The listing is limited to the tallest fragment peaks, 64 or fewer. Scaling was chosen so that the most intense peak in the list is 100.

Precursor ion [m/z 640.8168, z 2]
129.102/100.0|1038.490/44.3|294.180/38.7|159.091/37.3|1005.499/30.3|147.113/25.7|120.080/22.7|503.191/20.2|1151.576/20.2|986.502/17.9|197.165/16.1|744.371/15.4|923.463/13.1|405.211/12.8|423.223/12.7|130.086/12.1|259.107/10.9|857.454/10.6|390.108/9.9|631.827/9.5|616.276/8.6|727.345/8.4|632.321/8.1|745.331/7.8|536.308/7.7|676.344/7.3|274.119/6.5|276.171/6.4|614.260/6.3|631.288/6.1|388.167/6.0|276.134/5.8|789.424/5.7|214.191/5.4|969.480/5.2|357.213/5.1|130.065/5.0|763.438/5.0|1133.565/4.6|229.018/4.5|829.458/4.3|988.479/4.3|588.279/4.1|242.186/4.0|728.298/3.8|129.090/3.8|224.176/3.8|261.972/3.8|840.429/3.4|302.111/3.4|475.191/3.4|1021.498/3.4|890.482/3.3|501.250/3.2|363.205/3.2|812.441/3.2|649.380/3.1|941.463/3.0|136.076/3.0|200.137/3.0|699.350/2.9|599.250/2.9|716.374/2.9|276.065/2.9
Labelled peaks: 136.076 imm. Y | 159.091 imm. W | 200.137 b2 | 276.134 y2 | 363.205 b3 | 676.344 b6 | 789.424 b7 | 890.482 b8 | 988.479 b9-NH3 | 1005.499 b9
Match: KAYGQQLTDWA - 90%
PTMs: none
Elemental formula: C58H85N15O18
Calculated mass: 1279.6197 Da
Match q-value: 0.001
Measured neutral mass: 1279.619 Da
Likely also present: KIDC(cam)NLLEFK, 2+, precursor 640.34. Ions: 147.113 y1 | 242.186 b2 | 294.180 y2 | 357.213 b3 | 423.223 y3 | 536.308 y4 | 631.288 b5 | 744.371 b6 | 763.438 y6 | 857.454 b7 | 923.463 y7 | 986.502 b8 | 1038.490 y8 | 1133.565 b9 | 1151.576 y9

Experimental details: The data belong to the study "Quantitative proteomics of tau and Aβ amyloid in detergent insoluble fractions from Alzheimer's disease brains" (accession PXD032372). organism=Homo sapiens. Recorded for this sample: material: frontal cortex; clinical group: Alzheimer's disease. The digest was prepared with Lys-N. Acquisition details: instrument Orbitrap Eclipse, fragmentation HCD.